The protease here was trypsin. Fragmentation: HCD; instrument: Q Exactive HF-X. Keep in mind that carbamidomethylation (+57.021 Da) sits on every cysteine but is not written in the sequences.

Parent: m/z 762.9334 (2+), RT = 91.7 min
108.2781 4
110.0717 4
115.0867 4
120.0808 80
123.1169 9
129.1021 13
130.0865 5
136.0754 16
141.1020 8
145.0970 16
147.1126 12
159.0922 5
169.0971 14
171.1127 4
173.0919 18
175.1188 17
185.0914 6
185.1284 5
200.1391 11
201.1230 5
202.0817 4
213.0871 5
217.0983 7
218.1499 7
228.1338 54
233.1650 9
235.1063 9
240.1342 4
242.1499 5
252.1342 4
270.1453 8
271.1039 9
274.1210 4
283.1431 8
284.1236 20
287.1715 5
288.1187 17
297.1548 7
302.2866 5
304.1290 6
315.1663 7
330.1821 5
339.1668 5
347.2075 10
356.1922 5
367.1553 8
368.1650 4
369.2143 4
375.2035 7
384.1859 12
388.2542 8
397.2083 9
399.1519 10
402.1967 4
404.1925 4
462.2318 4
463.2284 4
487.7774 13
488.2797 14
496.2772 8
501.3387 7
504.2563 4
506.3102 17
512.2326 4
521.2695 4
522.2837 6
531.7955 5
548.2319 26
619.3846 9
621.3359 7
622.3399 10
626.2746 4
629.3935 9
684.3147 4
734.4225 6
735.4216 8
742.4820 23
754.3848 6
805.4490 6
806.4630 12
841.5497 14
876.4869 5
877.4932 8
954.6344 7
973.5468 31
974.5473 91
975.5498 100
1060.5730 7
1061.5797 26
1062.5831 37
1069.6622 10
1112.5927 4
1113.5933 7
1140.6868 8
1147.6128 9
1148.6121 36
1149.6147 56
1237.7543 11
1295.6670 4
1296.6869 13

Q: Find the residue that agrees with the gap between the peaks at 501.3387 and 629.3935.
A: Observed 128.0548, residue mass 128.0586, matched to glutamine (Q).

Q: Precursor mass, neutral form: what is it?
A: 1523.852 Da, found by subtracting 1.00728 from the m/z and multiplying the difference by 2.

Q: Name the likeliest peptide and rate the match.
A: TADPADLVLQLGLAK [99%]

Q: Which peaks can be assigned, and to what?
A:
mz,ion
129.1021,y1-H2O
130.0865,y1-NH3
145.0970,a2
147.1126,y1
173.0919,b2
200.1391,y2-H2O
201.1230,y2-NH3
218.1499,y2
288.1187,b3
388.2542,y4
501.3387,y5
619.3846,y12^2
629.3935,y6
684.3147,b7
742.4820,y7
841.5497,y8
954.6344,y9
1069.6622,y10
1237.7543,y12
Looks chimeric with: GGLFSSPAALDAFLR, charge 2, m/z 761.41; its peaks: y1 175.1188, b3 228.1338, b4 375.2035, b5 462.2318, y4 506.3102, y5 621.3359, y6 734.4225, y8 876.4869, y9 973.5468, y10 1060.5730, y11 1147.6128